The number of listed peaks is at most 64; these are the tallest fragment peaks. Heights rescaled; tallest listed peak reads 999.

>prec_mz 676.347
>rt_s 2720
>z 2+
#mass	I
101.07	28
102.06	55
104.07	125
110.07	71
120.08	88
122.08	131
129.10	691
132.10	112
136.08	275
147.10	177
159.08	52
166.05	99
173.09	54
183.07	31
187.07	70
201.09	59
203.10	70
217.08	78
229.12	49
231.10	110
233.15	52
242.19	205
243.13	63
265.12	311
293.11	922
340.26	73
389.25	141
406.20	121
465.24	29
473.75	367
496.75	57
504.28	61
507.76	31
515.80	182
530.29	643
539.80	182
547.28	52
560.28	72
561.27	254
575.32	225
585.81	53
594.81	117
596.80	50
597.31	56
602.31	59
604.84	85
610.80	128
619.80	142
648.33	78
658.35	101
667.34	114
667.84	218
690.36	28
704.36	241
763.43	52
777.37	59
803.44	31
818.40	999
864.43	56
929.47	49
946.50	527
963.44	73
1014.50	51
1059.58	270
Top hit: YEIKNEADRTL
Est. probability: 0.99
Formula: C58H94N16O21 | Bond coverage: 10 of 10 | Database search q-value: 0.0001 | Precursor neutral mass: 1350.679 Da | Order taken from the database: none
Peak annotations: y7 (818.40) | b2 (293.11) | y9++ (530.29) | y8 (946.50) | y8++ (473.75) | a2 (265.12) | immonium Y (136.08) | y9 (1059.58) | y6 (704.36) | y5 (575.32) | parent-NH3++ (667.84) | int. IK (242.19) | y3 (389.25) | b10++ (610.80) | b3 (406.20) | y10++ (594.81) | parent-H2O++ (667.34) | y1 (132.10) | b5 (648.33) | b8 (963.44) | b9++ (560.28) | int. AD (187.07) | int. EI (243.13) | y4 (504.28) | int. EA (201.09) | b6 (777.37) | immonium E (102.06) | int. EA-CO (173.09) | y10-H2O++ (585.81) | int. AD-CO (159.08) | y2 (233.15) | y8-NH3 (929.47) | y8-NH3++ (465.24)

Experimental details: Sample: Homo sapiens. Recorded for this sample: strain: HMy2.C1R transfected with HLA-B*40:02; material: B lymphoblastoid cells; extract: HLA class I-bound peptides (W6/32 immunoaffinity, acid elution). Enzyme: none (no digestion step). Fragmentation by HCD; spectra measured on Q Exactive.